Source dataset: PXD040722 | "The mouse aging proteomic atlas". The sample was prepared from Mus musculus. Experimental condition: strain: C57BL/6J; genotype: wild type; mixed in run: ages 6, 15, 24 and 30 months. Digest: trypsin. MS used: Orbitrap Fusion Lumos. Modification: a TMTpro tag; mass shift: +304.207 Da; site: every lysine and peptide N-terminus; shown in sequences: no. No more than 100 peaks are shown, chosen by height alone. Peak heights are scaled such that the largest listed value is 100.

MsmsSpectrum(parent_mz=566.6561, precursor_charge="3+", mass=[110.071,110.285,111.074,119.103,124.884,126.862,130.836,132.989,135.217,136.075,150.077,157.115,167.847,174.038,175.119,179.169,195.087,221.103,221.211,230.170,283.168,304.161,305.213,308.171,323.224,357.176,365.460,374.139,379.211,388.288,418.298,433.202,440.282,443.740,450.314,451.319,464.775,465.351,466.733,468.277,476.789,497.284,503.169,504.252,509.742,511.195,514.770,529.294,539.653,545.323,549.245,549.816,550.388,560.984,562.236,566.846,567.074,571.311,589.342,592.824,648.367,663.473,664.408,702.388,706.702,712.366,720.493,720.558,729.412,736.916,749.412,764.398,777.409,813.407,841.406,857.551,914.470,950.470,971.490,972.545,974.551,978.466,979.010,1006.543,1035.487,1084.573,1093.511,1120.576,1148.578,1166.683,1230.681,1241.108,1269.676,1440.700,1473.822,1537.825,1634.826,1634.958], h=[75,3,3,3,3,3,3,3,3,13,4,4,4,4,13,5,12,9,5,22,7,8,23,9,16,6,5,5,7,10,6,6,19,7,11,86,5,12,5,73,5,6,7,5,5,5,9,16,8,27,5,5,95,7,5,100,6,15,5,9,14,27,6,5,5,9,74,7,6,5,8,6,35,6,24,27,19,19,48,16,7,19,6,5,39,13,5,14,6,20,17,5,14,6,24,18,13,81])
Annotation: 110.071: H immonium | 111.074: H immonium 13C | 136.075: Y immonium | 195.087: int HG | 305.213: whole tag | 308.171: int HGI | 374.139: int PM(ox)E | 440.282: a1 | 451.319: y1 | 468.277: b1 | 511.195: int PM(ox)EH | 545.323: precursor-CH4SO^3 | 550.388: y2 | 560.984: precursor-NH3^3 | 648.367: b3-CH4SO | 663.473: y3 | 712.366: b3 | 720.493: y4 | 777.409: b4-CH4SO | 813.407: a4 | 841.406: b4 | 857.551: y5 | 914.470: b5-CH4SO | 950.470: a5 | 971.490: b6-CH4SO | 978.466: b5 | 1035.487: b6 | 1084.573: b7-CH4SO | 1120.576: a7 | 1148.578: b7 | 1166.683: y8-CH4SO | 1230.681: y8
Likeliest peptide: YPM(ox)EHGIVK, 99%
Formula: C65[13C]14H126N14[15N]4O20S | Monoisotopic mass: 1696.9468 Da | Error: -0.2 ppm | Explained intensity: 57% | Bonds covered: 7 of 8 | Species: Mus musculus | Neutral mass: 1696.946 Da | Order not shown by the fragments: P2-M3